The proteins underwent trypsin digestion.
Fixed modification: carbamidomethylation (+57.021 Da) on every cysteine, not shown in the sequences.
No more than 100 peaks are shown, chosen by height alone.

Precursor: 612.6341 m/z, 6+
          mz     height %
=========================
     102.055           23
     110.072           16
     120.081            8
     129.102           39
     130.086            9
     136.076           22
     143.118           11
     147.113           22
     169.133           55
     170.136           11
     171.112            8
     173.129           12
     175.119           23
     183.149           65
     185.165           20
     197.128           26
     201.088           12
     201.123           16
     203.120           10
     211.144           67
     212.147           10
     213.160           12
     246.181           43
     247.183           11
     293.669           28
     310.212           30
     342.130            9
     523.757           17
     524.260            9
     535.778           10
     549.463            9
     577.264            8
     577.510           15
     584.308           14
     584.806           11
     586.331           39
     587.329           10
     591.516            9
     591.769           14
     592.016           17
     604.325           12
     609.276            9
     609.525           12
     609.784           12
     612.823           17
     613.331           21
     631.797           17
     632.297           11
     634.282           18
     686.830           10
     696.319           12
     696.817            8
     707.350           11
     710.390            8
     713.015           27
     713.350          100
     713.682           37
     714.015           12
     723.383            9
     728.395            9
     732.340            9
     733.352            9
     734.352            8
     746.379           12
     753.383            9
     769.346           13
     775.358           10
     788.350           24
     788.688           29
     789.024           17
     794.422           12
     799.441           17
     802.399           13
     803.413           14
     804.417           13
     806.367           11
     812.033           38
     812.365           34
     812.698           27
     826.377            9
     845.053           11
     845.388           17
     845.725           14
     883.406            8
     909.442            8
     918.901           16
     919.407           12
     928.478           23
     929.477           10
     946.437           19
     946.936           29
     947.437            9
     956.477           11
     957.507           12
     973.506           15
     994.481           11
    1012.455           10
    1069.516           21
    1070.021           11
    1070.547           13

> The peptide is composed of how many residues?
The peptide has 35 residues.

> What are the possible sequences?
IPIVSSMAEPLVAGPDEKGETSAESEHDAHPAKDR
Match confidence: 99%

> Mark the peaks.
| m/z | ion |
|---|---|
| 211.144 | b2 |
| 183.149 | a2 |
| 586.331 | y5 |
| 812.033 | y23(3+) |
| 812.365 | y23(3+) 13C |
| 310.212 | PIV internal |
| 788.688 | y22(3+) 13C |
| 293.669 | y5(2+) |
| 812.698 | y23(3+) 13C2 |
| 788.350 | y22(3+) |
| 102.055 | imm(E) |
| 928.478 | b9 |
| 175.119 | y1 |
| 523.757 | y9(2+) |
| 799.441 | b8 |
| 789.024 | y22(3+) 13C2 |
| 631.797 | y11(2+) |
| 845.388 | y24(3+) 13C |
| 918.901 | y17(2+) |
| 110.072 | imm(H) |
| 845.725 | y24(3+) 13C2 |
| 769.346 | y21(3+) |
| 919.407 | y17(2+) 13C |
| 696.319 | y12(2+) |
| 794.422 | y7 |
| 632.297 | y11(2+) 13C |
| 845.053 | y24(3+) |
| 587.329 | y5 13C |
| 929.477 | b9 13C |
| 212.147 | b2 13C |
| 775.358 | y14(2+) |
| 342.130 | PDE internal |
| 728.395 | b7 |
| 524.260 | y9(2+) 13C |
| 723.383 | y6 |
| 696.817 | y12(2+) 13C |
| 909.442 | y8 |
| 710.390 | b7-H2O |

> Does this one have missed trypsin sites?
The missed-cleavage count is 2, with no cut after K18 and K33.